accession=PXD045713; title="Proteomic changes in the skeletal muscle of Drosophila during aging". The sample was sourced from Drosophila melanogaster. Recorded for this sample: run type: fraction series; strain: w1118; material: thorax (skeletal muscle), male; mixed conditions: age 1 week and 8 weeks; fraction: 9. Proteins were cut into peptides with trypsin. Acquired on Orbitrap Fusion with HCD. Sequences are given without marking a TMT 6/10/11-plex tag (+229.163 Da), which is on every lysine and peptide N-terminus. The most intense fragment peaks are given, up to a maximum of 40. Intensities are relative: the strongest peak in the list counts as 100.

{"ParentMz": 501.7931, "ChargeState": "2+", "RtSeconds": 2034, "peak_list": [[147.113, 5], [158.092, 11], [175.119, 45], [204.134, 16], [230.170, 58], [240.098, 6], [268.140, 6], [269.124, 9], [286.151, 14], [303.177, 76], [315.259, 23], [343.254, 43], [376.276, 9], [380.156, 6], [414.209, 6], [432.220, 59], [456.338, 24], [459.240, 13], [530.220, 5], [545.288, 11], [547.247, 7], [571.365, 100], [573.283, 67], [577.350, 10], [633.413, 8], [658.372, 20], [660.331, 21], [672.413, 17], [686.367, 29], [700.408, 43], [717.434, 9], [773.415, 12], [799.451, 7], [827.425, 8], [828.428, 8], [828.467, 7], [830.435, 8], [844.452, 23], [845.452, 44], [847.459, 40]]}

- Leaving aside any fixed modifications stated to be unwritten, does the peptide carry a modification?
  Negative.

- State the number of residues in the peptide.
  Residues: 7.

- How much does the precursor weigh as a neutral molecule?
  Computed: 1001.572 Da. Method: (m/z − 1.00728) × 2.

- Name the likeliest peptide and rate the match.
  ILDEAGR, confident, 98%

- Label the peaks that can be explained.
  {"175.119": "y1", "303.177": "y3", "432.220": "y4", "547.247": "y5", "660.331": "y6", "343.254": "b1", "456.338": "b2", "571.365": "b3", "700.408": "b4", "828.467": "b6", "158.092": "y1-NH3", "286.151": "y3-NH3", "414.209": "y4-H2O", "530.220": "y5-NH3", "315.259": "a1", "672.413": "a4", "230.170": "cleaved tag"}

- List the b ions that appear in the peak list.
  b1, b2, b3, b4 and b6.

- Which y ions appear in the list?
  y1, y3, y4, y5 and y6.